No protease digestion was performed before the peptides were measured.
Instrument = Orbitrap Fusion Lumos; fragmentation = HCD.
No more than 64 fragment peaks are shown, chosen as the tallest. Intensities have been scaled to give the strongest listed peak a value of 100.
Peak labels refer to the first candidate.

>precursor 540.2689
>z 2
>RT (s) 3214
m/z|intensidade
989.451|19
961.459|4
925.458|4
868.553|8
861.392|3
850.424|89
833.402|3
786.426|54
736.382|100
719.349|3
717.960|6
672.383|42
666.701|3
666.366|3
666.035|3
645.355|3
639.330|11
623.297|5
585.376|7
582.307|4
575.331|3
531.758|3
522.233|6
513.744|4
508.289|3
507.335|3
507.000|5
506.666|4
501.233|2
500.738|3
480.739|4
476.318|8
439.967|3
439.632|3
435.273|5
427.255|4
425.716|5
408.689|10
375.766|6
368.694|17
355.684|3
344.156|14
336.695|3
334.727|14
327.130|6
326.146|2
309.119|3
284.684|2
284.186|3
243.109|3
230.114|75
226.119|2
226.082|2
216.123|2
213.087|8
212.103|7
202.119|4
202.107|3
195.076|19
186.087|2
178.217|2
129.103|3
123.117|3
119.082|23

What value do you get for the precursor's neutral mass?
The neutral mass is 1078.523 Da, from (m/z − 1.00728) × 2.

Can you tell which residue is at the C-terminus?
L/I (leucine or isoleucine).

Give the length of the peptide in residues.
Peptide length = 9 residues.

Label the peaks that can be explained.
mz,ion
435.273,y3+ +FRI
582.307,y4+ +M(+15.99)
639.330,y5+ +G
736.382,y6+ +P
368.694,y6++
850.424,y7+ +N
425.716,y7++
230.114,b2+ +TQ
344.156,b3+ +N
575.331,y5-CH4SO+
672.383,y6-CH4SO+
719.349,y6-NH3+
336.695,y6-CH4SO++
786.426,y7-CH4SO+
833.402,y7-NH3+
961.459,y8-NH3+
212.103,b2-H2O+
213.087,b2-NH3+
326.146,b3-H2O+
327.130,b3-NH3+
202.119,a2+
531.758,prec-NH3++
243.109,int QN

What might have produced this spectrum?
TQNPGM(+15.99)FRI, firm, 99%

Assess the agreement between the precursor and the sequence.
Calculation gives m/z 540.2688, hence an error of +0.3 ppm.

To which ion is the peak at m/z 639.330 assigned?
At m/z 639.330: y5+, corresponding to the last 5 residues (GMFRI), charge 1+.